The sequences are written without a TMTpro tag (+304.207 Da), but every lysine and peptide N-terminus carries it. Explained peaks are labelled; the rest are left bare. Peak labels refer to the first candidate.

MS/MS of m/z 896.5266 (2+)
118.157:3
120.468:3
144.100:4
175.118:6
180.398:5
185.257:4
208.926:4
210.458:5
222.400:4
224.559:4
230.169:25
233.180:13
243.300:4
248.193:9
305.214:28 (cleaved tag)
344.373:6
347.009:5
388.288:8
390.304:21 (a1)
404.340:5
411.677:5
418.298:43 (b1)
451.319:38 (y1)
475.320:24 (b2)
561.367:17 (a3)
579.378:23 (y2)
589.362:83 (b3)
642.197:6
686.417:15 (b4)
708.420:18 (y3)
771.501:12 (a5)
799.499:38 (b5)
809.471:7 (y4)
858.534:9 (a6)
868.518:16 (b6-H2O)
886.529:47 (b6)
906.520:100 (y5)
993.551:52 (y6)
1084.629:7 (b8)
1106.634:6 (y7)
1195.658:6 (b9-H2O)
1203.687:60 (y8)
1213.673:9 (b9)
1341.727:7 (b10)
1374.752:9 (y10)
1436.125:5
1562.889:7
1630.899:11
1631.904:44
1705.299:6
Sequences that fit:
1) LGNPLSPTEQK - 0.99
PTMs: only the fixed ones
Elemental formula: C67[13C]14H136N16[15N]4O24
Theoretical neutral mass: 1791.0387 Da
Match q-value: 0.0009
Protein: DnaJ homolog subfamily C member 28 (Dnajc28, Q8VCE1)
Location: 281-291
Organism: Mus musculus
Precursor neutral mass: 1791.039 Da
Order taken from the database: none

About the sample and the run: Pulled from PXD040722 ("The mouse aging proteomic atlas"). Material from Mus musculus was analysed. Sample conditions: strain: C57BL/6J; genotype: wild type; mixed in run: ages 6, 15, 24 and 30 months. Proteolysis: trypsin. The mass spectrometer was Orbitrap Fusion Lumos.